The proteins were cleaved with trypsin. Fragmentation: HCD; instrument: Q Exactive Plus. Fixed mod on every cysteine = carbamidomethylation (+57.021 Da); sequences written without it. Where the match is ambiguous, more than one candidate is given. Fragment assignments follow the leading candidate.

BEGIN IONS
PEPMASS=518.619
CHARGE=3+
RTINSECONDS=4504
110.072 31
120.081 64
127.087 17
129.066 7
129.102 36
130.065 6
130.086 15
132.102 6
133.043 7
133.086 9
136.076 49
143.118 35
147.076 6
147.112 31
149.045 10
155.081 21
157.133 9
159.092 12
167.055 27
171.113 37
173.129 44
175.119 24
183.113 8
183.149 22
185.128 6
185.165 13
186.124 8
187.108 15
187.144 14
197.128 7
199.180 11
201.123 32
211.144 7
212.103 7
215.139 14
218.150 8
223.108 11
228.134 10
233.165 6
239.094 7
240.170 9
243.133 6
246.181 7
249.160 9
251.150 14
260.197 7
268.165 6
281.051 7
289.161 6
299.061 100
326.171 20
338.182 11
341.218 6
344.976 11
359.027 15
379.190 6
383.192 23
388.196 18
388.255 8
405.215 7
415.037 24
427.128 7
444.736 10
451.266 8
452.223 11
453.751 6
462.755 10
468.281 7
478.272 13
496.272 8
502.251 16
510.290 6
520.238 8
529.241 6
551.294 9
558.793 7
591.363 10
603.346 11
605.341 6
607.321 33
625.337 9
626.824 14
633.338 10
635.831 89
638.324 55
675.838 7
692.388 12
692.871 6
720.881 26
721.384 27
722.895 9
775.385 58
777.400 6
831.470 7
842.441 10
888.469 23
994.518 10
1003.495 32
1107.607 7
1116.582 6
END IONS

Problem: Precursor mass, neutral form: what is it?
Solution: The m/z less the proton mass (1.00728), all multiplied by 3, is 1552.835 Da.

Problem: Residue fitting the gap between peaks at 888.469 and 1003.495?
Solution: Spacing 115.026 -> aspartate (D), residue mass 115.027.

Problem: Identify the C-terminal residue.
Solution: The residue is arginine (R).

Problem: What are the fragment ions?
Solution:
  175.119 y1 +R
  289.161 y2 +N
  452.223 y3 +Y
  551.294 y4 +V
  638.324 y5 +S
  775.385 y6 +H
  388.196 y6^2+
  888.469 y7 +I
  444.736 y7^2+
  1003.495 y8 +D
  502.251 y8^2+
  1116.582 y9 +I
  558.793 y9^2+
  607.321 y10^2+ +P
  635.831 y11^2+ +G
  720.881 y13^2+ +GI
  171.113 b2 +IG
  341.218 b4 +IG
  379.190 y6-H2O^2+
  626.824 y11-H2O^2+
  143.118 a2
  228.134 internal-GIG
  268.165 internal-IGP
  326.171 internal-PID
  338.182 internal-IHS
  383.192 internal-GPID
  110.072 immonium H
  136.076 immonium Y
  721.384 y13^2+ M+1

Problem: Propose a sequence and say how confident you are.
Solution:
  IGIGPIDIHSVYNR (near certain)

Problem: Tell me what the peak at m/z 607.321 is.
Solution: The peak at m/z 607.321 is assigned to y10^2+, which represents the last 10 residues (PIDIHSVYNR), charge 2+.

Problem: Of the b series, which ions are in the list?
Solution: b2 and b4.